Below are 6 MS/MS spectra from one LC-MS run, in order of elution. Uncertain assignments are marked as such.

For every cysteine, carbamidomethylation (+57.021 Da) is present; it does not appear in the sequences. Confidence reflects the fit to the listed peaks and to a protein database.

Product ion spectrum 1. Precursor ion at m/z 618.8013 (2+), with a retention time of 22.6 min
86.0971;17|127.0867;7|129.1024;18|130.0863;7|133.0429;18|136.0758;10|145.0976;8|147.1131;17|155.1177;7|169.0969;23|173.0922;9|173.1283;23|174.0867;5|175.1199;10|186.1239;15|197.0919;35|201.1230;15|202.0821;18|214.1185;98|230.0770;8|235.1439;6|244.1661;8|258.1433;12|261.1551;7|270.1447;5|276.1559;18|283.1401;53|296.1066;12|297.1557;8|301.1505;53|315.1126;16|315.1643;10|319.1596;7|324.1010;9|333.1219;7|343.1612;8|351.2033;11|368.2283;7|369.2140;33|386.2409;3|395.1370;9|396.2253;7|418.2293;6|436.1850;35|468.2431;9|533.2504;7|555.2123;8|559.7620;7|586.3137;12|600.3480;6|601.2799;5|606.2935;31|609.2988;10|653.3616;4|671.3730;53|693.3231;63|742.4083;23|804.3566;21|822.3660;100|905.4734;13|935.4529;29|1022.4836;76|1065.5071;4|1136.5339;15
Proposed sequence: VNSIESGLCEK with an M+1 precursor (confidence 99%)
Formula: C50H86N14O20S
Theoretical neutral mass: 1234.5864 Da
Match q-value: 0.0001
Protein match: Citramalyl-CoA lyase, mitochondrial (PSYICH_LOCUS10455, A0A9P0D300)
Neutral mass: 1235.588 Da (M+1 peak)
Fragment matches:
- 86.0971: imm. L/I
- 129.1024: y1-18
- 130.0863: y1-17
- 133.0429: imm. C(cam)
- 147.1131: y1
- 173.1283: SI-28 internal
- 174.0867: NS-28 internal
- 186.1239: a2
- 197.0919: b2-17
- 201.1230: SI internal
- 202.0821: NS internal
- 214.1185: b2
- 258.1433: y2-18
- 276.1559: y2
- 283.1401: b3-18
- 297.1557: NSI-18 internal
- 301.1505: b3
- 315.1643: NSI internal
- 396.2253: b4-18
- 436.1850: y3
- 559.7620: y10-18^2+
- 606.2935: y5
- 609.2988: p-18^2+
- 693.3231: y6
- 804.3566: y7-18
- 822.3660: y7
- 935.4529: y8
- 1022.4836: y9
- 1136.5339: y10

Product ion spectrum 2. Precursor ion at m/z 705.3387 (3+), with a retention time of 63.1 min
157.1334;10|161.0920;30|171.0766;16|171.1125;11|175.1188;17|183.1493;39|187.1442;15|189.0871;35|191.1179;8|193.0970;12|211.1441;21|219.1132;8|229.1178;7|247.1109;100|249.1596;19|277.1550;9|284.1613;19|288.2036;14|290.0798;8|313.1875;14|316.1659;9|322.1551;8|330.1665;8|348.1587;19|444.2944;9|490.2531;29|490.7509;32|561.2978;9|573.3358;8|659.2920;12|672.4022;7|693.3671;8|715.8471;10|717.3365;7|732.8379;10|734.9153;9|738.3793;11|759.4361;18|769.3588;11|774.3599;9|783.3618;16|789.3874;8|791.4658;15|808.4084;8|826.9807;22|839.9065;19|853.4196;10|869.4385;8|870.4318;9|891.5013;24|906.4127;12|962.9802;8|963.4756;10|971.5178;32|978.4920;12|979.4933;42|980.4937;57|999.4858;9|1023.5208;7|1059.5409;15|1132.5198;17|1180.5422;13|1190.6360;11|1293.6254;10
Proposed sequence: ALSGNTDEVYLCN[Deamidated]LASDIR with an M+2 precursor (confidence 40%); ALSGN[Deamidated]TDEVYLCNLASDIR with an M+2 precursor (confidence 10%)
Neutral mass: 2112.994 Da (M+2 peak)
Fragment matches for the leading candidate:
- 157.1334: a2
- 175.1188: y1
- 288.2036: y2
- 490.2531: y4
- 561.2978: y5
- 659.2920: b7

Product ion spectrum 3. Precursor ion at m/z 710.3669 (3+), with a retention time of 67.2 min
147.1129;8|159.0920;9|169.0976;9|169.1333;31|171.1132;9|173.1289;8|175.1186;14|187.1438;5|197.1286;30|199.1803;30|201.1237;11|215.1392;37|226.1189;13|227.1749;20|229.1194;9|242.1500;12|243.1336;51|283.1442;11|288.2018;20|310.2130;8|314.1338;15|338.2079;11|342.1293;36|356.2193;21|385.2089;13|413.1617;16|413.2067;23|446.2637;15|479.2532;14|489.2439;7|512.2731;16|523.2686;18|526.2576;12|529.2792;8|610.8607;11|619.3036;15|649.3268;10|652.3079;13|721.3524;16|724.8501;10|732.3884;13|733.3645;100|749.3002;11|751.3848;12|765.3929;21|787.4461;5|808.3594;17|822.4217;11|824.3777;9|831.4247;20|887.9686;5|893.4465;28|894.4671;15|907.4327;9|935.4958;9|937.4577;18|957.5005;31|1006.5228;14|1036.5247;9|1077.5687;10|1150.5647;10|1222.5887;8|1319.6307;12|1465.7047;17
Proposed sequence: ILPVPCDTFQPQISEDLR with an M+1 precursor (confidence 90%)
Formula: C94H150N24O30S
Theoretical neutral mass: 2127.0670 Da
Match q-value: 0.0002
Protein match: Probable glycerol kinase (PSYICH_LOCUS6250, A0A9P0CNG1)
Neutral mass: 2128.079 Da (M+1 peak)
Fragment matches:
- 175.1186: y1
- 199.1803: a2
- 227.1749: b2
- 288.2018: y2
- 479.2532: y8^2+
- 619.3036: y5
- 724.8501: y12^2+
- 732.3884: y6
- 957.5005: y8

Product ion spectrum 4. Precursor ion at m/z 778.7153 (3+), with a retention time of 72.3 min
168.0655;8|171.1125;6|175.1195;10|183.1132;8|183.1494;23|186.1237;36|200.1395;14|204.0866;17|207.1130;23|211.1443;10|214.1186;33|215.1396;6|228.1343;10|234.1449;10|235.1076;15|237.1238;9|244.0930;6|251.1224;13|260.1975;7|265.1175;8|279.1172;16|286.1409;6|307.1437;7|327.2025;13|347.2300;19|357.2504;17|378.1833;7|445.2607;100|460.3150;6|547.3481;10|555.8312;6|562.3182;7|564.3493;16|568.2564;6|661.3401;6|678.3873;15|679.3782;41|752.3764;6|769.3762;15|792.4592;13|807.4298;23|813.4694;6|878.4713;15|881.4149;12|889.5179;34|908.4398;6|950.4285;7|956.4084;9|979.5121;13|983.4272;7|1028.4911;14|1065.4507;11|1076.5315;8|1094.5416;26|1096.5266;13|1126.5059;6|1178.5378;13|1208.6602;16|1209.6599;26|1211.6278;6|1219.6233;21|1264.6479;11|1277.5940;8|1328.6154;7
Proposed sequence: YTFTAENELGIDTAEMSLTVK with an M+1 precursor (confidence 99%)
Formula: C102H161N23O37S
Theoretical neutral mass: 2332.1144 Da
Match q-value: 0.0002
Protein match: Obscurin (PSYICH_LOCUS8494, A0A9P0GFX6)
Neutral mass: 2333.124 Da (M+1 peak)
Fragment matches:
- 237.1238: a2
- 265.1175: b2
- 347.2300: y3
- 460.3150: y4
- 547.3481: y5
- 678.3873: y6
- 807.4298: y7
- 878.4713: y8
- 956.4084: b8
- 979.5121: y9
- 1076.5315: y10-18
- 1094.5416: y10
- 1126.5059: b10
- 1264.6479: y12

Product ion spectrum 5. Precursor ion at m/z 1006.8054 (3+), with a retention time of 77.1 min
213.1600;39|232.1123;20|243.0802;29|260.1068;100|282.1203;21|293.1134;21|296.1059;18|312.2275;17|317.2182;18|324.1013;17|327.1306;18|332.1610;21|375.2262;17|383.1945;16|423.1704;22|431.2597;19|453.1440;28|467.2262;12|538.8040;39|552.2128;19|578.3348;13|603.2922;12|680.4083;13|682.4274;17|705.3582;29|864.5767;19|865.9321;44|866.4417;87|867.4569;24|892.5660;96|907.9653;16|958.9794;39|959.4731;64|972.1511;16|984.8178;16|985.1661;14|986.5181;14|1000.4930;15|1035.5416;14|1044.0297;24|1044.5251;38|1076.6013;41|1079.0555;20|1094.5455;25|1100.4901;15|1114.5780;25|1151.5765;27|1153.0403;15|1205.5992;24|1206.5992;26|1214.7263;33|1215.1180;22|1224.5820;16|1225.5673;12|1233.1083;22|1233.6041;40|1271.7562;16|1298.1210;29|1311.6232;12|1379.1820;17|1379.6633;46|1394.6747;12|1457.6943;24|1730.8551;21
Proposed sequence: VCYEYNTGIWPETRPDYFFFNIGK with an M+2 precursor (confidence 90%); VCYEYN[Deamidated]TGIWPETRPDYFFFNIGK with an M+1 precursor (confidence 5%)
Formula: C143H194N32O39S
Theoretical neutral mass: 3015.3902 Da
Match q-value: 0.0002
Protein match: Uncharacterized protein (PSYICH_LOCUS2528, A0A9P0G8X2)
Neutral mass: 3017.394 Da (M+2 peak)
Fragment matches for the leading candidate:
- 232.1123: a2
- 260.1068: b2
- 317.2182: y3
- 423.1704: b3
- 431.2597: y4
- 453.1440: CYE internal
- 552.2128: b4
- 578.3348: y5
- 865.9321: y14^2+
- 866.4417: y14^2+ 13C
- 958.9794: y15^2+
- 959.4731: y15^2+ 13C
- 1035.5416: y8
- 1044.0297: y17^2+
- 1044.5251: y17^2+ 13C
- 1094.5455: y18^2+
- 1100.4901: b9
- 1151.5765: y19^2+
- 1224.5820: y20-17^2+
- 1233.1083: y20^2+
- 1233.6041: y20^2+ 13C
- 1730.8551: y14

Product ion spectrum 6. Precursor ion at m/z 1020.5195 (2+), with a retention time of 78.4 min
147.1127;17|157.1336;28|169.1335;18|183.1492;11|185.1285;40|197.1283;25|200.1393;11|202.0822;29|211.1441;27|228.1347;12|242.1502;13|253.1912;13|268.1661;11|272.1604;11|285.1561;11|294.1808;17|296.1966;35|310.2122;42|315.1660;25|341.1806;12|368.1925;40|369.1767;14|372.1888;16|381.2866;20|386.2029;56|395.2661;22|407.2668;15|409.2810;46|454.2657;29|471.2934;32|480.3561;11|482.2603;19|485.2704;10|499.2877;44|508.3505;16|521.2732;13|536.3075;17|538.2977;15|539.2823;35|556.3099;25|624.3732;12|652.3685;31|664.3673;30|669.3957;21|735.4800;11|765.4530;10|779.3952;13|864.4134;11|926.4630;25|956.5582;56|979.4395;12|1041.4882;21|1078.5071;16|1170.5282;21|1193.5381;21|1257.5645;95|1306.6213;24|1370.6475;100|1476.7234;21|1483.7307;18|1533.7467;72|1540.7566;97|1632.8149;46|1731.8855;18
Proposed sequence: ALSNIGIISEDFDQELFK with an M+1 precursor (confidence 99%)
Formula: C92H143N21O31
Theoretical neutral mass: 2038.0259 Da
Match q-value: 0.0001
Protein match: Vitellogenin domain-containing protein (PSYICH_LOCUS4632, A0A9P0G871)
Neutral mass: 2039.024 Da (M+1 peak)
Fragment matches:
- 147.1127: y1
- 157.1336: a2
- 185.1285: b2
- 200.1393: NI-28 internal
- 202.0822: SN internal
- 228.1347: NI internal
- 272.1604: b3
- 285.1561: NIG internal
- 294.1808: y2
- 315.1660: LSN internal
- 368.1925: b4-18
- 369.1767: b4-17
- 372.1888: SNIG internal
- 386.2029: b4
- 407.2668: y3
- 471.2934: a5
- 482.2603: b5-17
- 499.2877: b5
- 536.3075: y4
- 538.2977: b6-18
- 539.2823: b6-17
- 556.3099: b6
- 652.3685: b7-17
- 664.3673: y5
- 669.3957: b7
- 765.4530: b8-17
- 779.3952: y6
- 926.4630: y7
- 1041.4882: y8
- 1170.5282: y9
- 1257.5645: y10
- 1370.6475: y11
- 1483.7307: y12
- 1540.7566: y13

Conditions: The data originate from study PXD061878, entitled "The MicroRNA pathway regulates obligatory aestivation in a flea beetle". Sampled organism(s): Psylliodes chrysocephalus. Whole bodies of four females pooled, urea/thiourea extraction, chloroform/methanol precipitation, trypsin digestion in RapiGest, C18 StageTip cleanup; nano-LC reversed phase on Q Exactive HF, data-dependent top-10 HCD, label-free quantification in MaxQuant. Sample details: material: whole body, adult females (pool of 4). Proteins were cut into peptides with trypsin. The experiment used HCD for fragmentation.